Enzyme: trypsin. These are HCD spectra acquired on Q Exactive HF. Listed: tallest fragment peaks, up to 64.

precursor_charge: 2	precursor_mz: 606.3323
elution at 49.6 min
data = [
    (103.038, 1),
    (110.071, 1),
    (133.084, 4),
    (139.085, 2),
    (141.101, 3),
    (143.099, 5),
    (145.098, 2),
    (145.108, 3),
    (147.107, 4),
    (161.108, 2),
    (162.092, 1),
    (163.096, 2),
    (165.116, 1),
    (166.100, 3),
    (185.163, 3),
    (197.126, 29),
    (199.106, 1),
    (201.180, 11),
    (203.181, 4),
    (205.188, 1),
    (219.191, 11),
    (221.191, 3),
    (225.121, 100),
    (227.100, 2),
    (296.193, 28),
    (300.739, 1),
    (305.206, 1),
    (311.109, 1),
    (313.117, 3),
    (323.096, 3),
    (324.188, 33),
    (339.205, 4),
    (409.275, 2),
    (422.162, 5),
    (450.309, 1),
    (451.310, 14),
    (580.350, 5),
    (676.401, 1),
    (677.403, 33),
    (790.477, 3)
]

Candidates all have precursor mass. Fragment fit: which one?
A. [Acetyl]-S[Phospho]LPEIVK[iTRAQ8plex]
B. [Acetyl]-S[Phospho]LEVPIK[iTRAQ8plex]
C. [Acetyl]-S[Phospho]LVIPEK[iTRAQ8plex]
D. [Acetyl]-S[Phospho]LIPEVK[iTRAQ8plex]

The answer is [Acetyl]-S[Phospho]LVIPEK[iTRAQ8plex], option C.

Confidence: highly likely, 90%
Close rivals: [Acetyl]-S[Phospho]IVLPEK[iTRAQ8plex] - less likely, 5%
Explained peaks under the best match: 199.106: internal PE-CO, 225.121: b2-H3PO4, 227.100: internal PE, 305.206: cleaved tag, 323.096: b2, 324.188: b3-H3PO4, 422.162: b3, 451.310: y1, 580.350: y2, 677.403: y3, 790.477: y4